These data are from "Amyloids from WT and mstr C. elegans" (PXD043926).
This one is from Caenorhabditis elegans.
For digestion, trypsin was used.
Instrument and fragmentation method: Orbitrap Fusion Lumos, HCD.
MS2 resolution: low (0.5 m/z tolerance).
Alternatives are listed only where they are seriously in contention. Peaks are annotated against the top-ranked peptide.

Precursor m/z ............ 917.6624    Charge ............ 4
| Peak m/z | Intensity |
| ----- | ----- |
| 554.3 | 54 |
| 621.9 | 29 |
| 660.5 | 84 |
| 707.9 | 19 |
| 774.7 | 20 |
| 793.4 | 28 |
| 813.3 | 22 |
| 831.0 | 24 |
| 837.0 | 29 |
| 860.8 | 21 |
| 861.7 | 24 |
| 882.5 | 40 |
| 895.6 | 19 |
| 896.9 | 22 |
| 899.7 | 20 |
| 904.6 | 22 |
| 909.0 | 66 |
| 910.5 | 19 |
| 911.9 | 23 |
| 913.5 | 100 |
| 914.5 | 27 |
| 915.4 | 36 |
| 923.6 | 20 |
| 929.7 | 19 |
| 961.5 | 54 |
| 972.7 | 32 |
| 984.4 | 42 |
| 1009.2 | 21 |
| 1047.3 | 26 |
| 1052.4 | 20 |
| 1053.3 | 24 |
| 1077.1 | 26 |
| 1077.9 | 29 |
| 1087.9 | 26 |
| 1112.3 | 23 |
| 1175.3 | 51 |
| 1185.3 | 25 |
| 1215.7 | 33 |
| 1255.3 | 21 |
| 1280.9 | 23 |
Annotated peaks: precursor-H2O 4+ = 913.5 | b_11 2+ = 660.5 | b_9 2+ = 554.3 | b_17 2+ = 961.5 | y_21 2+ = 1175.3 | y_7 = 882.5 | y_10 = 1215.7 | b_15 2+ = 861.7 | y_23 2+ = 1280.9 | b_16 2+ = 896.9 | y_9 = 1052.4 | b_21 3+ or y_13 2+ = 774.7 | b_19 3+ = 707.9
Candidates:
- [Gln->pyro-Glu]-QRPREEQAEPDGTDEAEKASNMYGIGC[Carbamidomethyl]EEFLK, 90%
Modified residues: cyclisation to pyroglutamate on the N-terminus and carbamidomethylation on C27
Chemical formula: C153H235N43O58S2
Calculated monoisotopic mass: 3666.6203 Da
Bonds covered: 9 of 31
Protein match: Myosin-4 (unc-54, P02566)
Residues: 364-395
Organism: Caenorhabditis elegans
Residues whose order the peaks leave open: Q1-E9, P10-D11, G12-E15, K18-A19, S20-M22, G24-I25, G26-K32